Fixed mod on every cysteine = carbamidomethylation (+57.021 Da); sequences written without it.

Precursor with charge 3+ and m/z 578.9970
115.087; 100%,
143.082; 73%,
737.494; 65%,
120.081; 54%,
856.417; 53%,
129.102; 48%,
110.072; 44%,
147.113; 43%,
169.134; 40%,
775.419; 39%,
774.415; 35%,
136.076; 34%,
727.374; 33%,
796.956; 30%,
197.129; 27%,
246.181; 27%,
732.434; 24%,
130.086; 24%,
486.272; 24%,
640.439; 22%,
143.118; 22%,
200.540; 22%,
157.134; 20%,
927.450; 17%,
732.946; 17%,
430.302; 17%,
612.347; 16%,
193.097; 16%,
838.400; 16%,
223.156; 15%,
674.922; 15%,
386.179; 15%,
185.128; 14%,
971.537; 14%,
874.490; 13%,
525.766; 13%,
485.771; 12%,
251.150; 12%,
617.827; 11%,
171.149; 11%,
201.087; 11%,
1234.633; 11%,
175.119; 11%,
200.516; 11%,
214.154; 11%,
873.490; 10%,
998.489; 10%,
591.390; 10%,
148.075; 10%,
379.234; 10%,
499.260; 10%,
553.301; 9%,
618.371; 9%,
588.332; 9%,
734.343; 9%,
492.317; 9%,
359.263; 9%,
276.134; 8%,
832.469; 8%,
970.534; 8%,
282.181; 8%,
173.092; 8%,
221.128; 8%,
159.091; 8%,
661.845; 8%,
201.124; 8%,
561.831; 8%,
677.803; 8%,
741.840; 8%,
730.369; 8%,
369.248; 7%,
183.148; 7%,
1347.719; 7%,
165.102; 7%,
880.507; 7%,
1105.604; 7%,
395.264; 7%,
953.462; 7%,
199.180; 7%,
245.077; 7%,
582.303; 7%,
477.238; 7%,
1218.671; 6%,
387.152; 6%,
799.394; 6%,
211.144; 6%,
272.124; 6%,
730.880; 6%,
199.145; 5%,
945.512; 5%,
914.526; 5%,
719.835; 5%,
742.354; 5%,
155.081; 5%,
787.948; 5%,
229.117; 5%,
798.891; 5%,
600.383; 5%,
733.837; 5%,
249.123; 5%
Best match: AAEDLIRNDPPIALVK
Conf.: 99%
Not ruled out: nothing close
Calculated mass: 1733.9676 Da | Bonds covered: 12 of 15 | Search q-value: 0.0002 | Protein's organism: Tenebrio molitor | Observed mass: 1733.969 Da | Stretches of unproven order: R7-D9, P11-I12
Matched peaks: a_2 (115.09); y_1-H2O (129.10); y_1-NH3 (130.09); b_2 (143.08); y_1 (147.11); y_2 (246.18); b_3 (272.12); internal PIA (282.18); y_3 (359.26); y_7++ (369.25); internal PPIA (379.23); internal RND (386.18); b_4 (387.15); internal PIAL (395.26); y_4 (430.30); internal PPIAL (492.32); internal IRND (499.26); y_10++ (561.83); internal PPIALV (591.39); y_11++ (618.37); y_6 (640.44); y_12++ (674.92); y_13++ (732.43); y_7 (737.49); y_14-H2O++ (787.95); y_14++ (796.96); y_15++ (832.47); b_9 (998.49)

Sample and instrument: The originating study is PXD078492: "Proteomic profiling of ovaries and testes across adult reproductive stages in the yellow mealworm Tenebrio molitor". Material from Tenebrio molitor was analysed. The sample: material: ovary; time: 1 days post-eclosion. The enzyme used for digestion was trypsin. Fragmentation: HCD; instrument: Q Exactive HF.